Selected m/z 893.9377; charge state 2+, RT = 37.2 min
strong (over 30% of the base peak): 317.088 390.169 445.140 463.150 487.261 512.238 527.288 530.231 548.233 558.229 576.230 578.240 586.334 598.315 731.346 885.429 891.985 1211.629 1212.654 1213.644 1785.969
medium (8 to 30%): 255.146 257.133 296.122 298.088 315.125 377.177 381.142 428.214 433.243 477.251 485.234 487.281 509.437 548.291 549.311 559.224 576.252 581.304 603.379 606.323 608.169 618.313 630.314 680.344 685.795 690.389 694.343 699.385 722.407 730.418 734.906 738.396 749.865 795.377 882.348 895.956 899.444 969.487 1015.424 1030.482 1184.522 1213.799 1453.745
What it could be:
  EGM(+15.99)EIPDNSLVVGSPAR, probable, 90%
Error: +2.3 ppm
Explained intensity: 32%
Bonds covered: 5 of 16
Protein: Ferripyochelin-binding protein, hypothetical (BruAb1_1263, Q57CN3)
Location: 125-141
Protein's organism: Brucella abortus
Residues the ladder does not order: E1-M3, P6-V11, G13-R17
Fragment annotation: y5 487.26; y6 586.33; y12 1211.63; y12(2+) 606.32; y14 1453.75; b4 463.15; b5 576.23; b4-H2O 445.14; b5-CH4SO 512.24; b5-H2O 558.23; b11-NH3 1184.52; a5 548.23; precursor-NH3(2+) 885.43; internal M(+15.99)EI 390.17

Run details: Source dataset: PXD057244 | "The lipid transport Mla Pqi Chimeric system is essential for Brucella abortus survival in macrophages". Sample organism: Brucella abortus. Sample details: material: cell lysate; extract: Strep-tag affinity pull-down of MpcA (MagStrep XT beads). For digestion, trypsin was used. The experiment used timsTOF Pro as its mass spectrometer.